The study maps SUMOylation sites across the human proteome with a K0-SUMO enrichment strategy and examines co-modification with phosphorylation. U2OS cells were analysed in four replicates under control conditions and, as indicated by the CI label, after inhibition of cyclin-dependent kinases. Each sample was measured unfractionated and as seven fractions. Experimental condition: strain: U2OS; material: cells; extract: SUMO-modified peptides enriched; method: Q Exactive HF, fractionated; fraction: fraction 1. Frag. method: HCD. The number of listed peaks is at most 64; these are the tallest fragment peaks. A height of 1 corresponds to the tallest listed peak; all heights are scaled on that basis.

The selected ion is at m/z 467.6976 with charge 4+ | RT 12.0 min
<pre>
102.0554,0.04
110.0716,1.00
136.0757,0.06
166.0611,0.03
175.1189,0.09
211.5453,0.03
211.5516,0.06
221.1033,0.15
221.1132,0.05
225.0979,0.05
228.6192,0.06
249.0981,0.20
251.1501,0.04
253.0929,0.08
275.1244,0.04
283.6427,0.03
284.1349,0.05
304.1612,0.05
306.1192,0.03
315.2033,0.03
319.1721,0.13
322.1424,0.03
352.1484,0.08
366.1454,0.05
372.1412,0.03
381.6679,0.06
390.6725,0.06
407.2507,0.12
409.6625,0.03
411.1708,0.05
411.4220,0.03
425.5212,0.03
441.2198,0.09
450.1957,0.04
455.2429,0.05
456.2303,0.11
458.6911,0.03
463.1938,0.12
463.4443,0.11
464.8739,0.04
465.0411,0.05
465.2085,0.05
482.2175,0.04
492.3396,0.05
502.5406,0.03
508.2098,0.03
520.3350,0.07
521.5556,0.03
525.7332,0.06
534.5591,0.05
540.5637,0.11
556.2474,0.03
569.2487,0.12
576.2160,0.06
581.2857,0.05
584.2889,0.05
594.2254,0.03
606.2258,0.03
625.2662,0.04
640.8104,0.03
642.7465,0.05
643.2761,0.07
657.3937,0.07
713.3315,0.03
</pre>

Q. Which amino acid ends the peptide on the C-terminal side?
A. Residue: arginine (R).

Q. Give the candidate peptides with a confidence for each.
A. [Gln->pyro-Glu]-QHGSGSGHSSSYEQHGSR
Posterior probability: 0.99

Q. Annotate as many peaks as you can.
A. 102.0554 [Imm-E], 110.0716 [Imm-H], 136.0757 [Imm-Y], 175.1189 [y1], 221.1033 [a2], 225.0979 [internal HS], 228.6192 [y4²⁺], 249.0981 [b2], 283.6427 [y5-H2O²⁺], 284.1349 [y5-NH3²⁺], 306.1192 [b3], 319.1721 [y3], 366.1454 [b8²⁺], 409.6625 [b9²⁺], 425.5212 [y11³⁺], 456.2303 [y4], 463.1938 [parent-H2O⁴⁺], 463.4443 [parent-NH3⁴⁺], 482.2175 [y8²⁺], 521.5556 [y15³⁺], 525.7332 [y9²⁺], 540.5637 [y16³⁺], 569.2487 [y10²⁺], 576.2160 [b7-H2O], 584.2889 [y5], 594.2254 [b7], 642.7465 [b13²⁺], 713.3315 [y6]

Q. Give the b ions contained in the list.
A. b2, b3, b7, b8, b9 and b13.

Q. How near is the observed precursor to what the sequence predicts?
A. theoretical_mz=467.6980; error=-0.9 ppm.